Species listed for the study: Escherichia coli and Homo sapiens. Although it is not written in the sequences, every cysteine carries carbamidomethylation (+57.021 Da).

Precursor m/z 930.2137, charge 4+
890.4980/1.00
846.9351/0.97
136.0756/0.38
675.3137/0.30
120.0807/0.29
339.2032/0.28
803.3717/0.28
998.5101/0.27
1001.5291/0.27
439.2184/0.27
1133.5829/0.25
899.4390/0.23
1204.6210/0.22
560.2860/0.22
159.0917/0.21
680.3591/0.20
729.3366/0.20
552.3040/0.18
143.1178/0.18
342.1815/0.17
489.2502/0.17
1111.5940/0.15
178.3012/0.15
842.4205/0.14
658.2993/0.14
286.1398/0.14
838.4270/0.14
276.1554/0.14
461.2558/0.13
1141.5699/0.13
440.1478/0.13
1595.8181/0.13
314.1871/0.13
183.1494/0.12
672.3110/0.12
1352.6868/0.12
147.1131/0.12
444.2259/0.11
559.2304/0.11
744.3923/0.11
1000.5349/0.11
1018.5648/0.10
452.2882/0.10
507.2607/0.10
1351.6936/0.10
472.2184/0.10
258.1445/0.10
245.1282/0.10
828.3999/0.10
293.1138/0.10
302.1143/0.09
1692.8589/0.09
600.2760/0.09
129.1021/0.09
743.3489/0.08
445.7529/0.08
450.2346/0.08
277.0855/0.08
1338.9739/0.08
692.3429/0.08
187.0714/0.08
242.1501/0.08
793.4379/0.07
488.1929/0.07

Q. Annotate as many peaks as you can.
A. y1 (147.1131), y2 (276.1554), y3 (439.2184), y4 (552.3040), y5 (680.3591), y6 (793.4379), y7 (890.4980), y7²⁺ (445.7529), y8 (1018.5648), y9 (1133.5829), y10 (1204.6210), y11 (1351.6936), y13 (1595.8181), y14 (1692.8589), y14²⁺ (846.9351), b3 (286.1398), b4 (472.2184), b5 (658.2993), b6 (729.3366), b7 (842.4205), b8 (899.4390), b9 (998.5101), b10 (1111.5940), y1-H2O (129.1021), y8-NH3 (1001.5291), y14-NH3²⁺ (838.4270), a2 (143.1178), a3 (258.1445), a4 (444.2259), int AD (187.0714), int IQ (242.1501), int PF (245.1282), int EM[+15.9949] (277.0855), int YE (293.1138), int DW (302.1143), int QPI (339.2032), int PPF (342.1815), int YEM[+15.9949] (440.1478), int PIQI (452.2882), int DWW (488.1929), int PPFF (489.2502), int DWWA (559.2304), int PPFFA (560.2860), int PPFFAD (675.3137), int PIQIYE (744.3923), F immonium (120.0807), Y immonium (136.0756), W immonium (159.0917), y11 M+1 (1352.6868)

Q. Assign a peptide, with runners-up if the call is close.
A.
  AVDWWALGVLIYEM[+15.9949]AAGYPPFFADQPIQIYEK [almost certain, 99%]

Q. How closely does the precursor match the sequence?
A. Theoretical m/z = 930.2139, thus error = -0.2 ppm.